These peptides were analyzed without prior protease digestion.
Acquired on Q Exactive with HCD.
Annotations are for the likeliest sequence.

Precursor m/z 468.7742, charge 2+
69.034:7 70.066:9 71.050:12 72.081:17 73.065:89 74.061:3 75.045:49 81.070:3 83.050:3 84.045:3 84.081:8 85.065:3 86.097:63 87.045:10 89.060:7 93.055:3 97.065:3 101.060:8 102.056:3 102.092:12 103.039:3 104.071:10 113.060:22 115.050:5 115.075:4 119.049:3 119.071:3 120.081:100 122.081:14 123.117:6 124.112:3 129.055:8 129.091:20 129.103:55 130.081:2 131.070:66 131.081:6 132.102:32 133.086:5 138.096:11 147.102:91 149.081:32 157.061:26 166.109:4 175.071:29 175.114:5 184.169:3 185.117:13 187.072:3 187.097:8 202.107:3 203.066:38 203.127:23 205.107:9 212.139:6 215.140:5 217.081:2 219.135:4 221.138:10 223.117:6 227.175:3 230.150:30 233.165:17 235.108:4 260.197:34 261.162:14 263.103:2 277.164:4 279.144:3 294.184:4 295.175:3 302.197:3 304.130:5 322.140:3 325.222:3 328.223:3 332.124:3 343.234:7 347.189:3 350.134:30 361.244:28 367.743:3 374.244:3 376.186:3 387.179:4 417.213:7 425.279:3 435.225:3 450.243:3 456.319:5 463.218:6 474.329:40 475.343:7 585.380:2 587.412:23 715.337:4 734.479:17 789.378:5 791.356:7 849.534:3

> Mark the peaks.
132.102 = y1 | 260.197 = y2 | 361.244 = y3 | 474.329 = y4 | 587.412 = y5 | 734.479 = y6 | 367.743 = y6++ | 203.066 = b2 | 350.134 = b3 | 463.218 = b4 | 343.234 = y3-H2O | 456.319 = y4-H2O | 332.124 = b3-H2O | 175.071 = a2 | 322.140 = a3 | 435.225 = a4 | 328.223 = int LLT | 374.244 = int FLL | 376.186 = int DFL | 74.061 = T immonium | 84.081 = K-NH3 immonium | 86.097 = L/I immonium | 120.081 = F immonium

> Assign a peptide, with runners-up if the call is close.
{"SDFLLTKL": "near certain"}

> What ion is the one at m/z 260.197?
Identity of m/z 260.197: y2 - the last 2 residues (KL), charge 1+.

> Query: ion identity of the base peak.
m/z 120.081 = F immonium; the immonium ion of phenylalanine.